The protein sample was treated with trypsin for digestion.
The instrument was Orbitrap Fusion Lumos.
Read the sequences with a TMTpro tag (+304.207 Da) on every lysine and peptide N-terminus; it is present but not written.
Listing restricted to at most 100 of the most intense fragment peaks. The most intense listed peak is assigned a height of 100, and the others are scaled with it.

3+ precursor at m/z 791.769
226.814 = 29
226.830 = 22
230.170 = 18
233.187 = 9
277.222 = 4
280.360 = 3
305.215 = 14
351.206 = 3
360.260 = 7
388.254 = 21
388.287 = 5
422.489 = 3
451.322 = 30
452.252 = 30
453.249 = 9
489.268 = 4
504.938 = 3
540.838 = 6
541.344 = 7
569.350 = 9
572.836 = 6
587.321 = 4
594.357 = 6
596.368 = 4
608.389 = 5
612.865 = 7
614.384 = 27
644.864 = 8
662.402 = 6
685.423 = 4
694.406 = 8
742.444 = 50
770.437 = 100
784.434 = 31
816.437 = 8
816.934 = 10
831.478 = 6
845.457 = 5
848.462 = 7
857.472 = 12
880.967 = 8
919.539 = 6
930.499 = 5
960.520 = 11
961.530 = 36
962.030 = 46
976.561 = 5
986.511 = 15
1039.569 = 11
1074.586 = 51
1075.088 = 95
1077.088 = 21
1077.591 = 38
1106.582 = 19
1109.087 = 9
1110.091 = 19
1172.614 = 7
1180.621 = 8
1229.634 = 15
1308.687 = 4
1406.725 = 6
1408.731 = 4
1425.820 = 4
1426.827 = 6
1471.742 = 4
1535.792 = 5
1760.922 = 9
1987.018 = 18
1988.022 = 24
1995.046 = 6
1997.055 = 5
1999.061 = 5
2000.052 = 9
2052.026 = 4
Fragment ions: 451.322: y_1 +K; 614.384: y_2 +Y; 685.423: y_3 +A; 742.444: y_4 +G; 857.472: y_5 +N(deam); 986.511: y_6 +E; 1172.614: y_8 +SV; 1229.634: y_9 +G; 831.478: y_10++ +K; 961.530: y_12++ +PY; 452.252: b_1 +M(ox); 572.836: b_4++ +PYK; 644.864: b_6++ +GS; 694.406: b_7++ +V; 816.437: b_9++ +EN(deam); 770.437: precursor-CH4SO+++; 305.215: whole tag; 816.934: b_9++ 13C; 962.030: y_12++ 13C
First choice: M(ox)PYKGSVEN(deam)GAYK, probability 99%
Calculated monoisotopic mass: 2372.2868 Da
Matched intensity: 39%
Cleavages seen: 11 of 12
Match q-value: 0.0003
Neutral mass: 2372.285 Da
Stretches of unproven order: P2-Y3